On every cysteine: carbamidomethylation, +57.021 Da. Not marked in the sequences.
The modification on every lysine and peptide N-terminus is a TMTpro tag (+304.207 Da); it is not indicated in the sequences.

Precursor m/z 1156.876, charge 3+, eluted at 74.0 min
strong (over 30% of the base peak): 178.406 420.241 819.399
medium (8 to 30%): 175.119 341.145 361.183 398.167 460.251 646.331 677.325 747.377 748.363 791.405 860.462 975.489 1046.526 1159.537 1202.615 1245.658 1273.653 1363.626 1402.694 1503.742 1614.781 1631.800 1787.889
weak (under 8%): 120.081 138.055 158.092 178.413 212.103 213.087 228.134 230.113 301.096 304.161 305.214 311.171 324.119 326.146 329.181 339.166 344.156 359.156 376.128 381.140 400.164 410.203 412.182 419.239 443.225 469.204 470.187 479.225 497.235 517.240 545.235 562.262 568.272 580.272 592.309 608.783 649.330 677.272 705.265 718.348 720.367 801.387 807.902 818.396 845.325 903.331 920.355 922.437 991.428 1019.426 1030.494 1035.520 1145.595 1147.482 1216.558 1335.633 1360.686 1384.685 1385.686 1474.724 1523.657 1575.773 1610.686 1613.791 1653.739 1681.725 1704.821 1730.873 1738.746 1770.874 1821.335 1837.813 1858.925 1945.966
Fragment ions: y1 +R (175.119); y2 +E (304.161); y3 +G (361.183); y4 +V (460.251); y5 +W (646.331); y6 +T (747.377); y7 +L (860.462); y8 +D (975.489); y9 +A (1046.526); y10 +V (1145.595); y11 +G (1202.615); y12 +A (1273.653); y13 +E (1402.694); y14 +T (1503.742); y15 +Q (1631.800); y16 +V (1730.873); y17 +G (1787.889); y18 +A (1858.925); y19 +S (1945.966); b1 +D (420.241); b3 +PC (677.325); b4 +A (748.363); b5 +A (819.399); b7 +PN (1030.494); b8 +E (1159.537); b9 +G (1216.558); b10 +F (1363.626); b11 +C (1523.657); b12 +S (1610.686); b13 +A (1681.725); b14 +G (1738.746); b15 +V (1837.813); y1-NH3 (158.092); y3-NH3 (344.156); y4-NH3 (443.225); y13-H2O (1384.685); y15-H2O (1613.791); y15-NH3 (1614.781); y17-NH3 (1770.874); b5-H2O (801.387); a3 (649.330); a4 (720.367); a5 (791.405); a10 (1335.633); a13 (1653.739); int(PN) (212.103); int(VQ) (228.134); int(QT) (230.113); int(VQT-H2O) (311.171); int(VQT) (329.181); int(PNE) (341.145); int(QTE) (359.156); int(CSAG) (376.128); int(PNEG) (398.167); int(PCAA) (400.164); int(APNE) (412.182); int(PNEGF) (545.235); int(PNEGFC) (705.265); Imm-F (120.081); intact tag (305.214); y13-H2O isotope (1385.686)
Potential peptides: {"DPCAAPNEGFCSAGVQTEAGVADLTWVGER": 0.99}
Formula: C141[13C]7H227N39[15N]2O51S2
Theoretical neutral mass: 3467.6047 Da
Cleavages seen: 27 of 29
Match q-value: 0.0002
Protein: Methylosome protein WDR77 (WDR77, Q9BQA1)
Species: Homo sapiens
Measured neutral mass: 3467.606 Da
Stretches of unproven order: P2-C3, P6-N7

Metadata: Taxonomy: Homo sapiens. For digestion, trypsin was used. Precursors were fragmented using HCD; instrument: Orbitrap Fusion Lumos.